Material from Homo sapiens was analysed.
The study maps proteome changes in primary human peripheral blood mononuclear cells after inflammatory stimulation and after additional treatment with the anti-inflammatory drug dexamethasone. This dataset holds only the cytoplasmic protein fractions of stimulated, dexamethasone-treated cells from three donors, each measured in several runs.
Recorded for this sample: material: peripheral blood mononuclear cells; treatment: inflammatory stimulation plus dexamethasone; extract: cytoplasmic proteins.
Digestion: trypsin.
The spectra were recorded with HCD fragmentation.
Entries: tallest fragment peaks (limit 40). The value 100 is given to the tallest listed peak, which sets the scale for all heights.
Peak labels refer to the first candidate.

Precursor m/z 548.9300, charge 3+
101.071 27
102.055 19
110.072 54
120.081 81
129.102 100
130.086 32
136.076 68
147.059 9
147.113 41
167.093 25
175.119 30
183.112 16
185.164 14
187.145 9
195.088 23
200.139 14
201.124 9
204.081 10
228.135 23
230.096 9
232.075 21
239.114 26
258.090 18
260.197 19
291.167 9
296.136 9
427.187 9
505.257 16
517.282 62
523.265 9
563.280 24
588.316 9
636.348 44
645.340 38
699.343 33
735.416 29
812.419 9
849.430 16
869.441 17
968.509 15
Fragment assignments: 147.11 y1 | 260.20 y2 | 517.28 y4 | 588.32 y5 | 645.34 y6 | 849.43 y8 | 232.08 b2 | 427.19 b8^2 | 129.10 y1-18 | 130.09 y1-17 | 147.06 a1 | 204.08 a2 | 228.14 int GLG | 101.07 Q immonium | 102.06 E immonium | 110.07 H immonium | 120.08 F immonium
Possible identities:
- [Carbamyl]-MGLGHEQGFGAPC[Carbamidomethyl]LK [90%]
Modifications: carbamylation on the N-terminus and carbamidomethylation on C13 | Formula: C70H109N21O21S2 | Calculated monoisotopic mass: 1643.7548 Da | Precursor error: +8.1 ppm | Explained intensity: 54% | Bond coverage: 8 of 14 | From protein: Testin (TES, Q9UGI8) | Precursor neutral mass: 1643.768 Da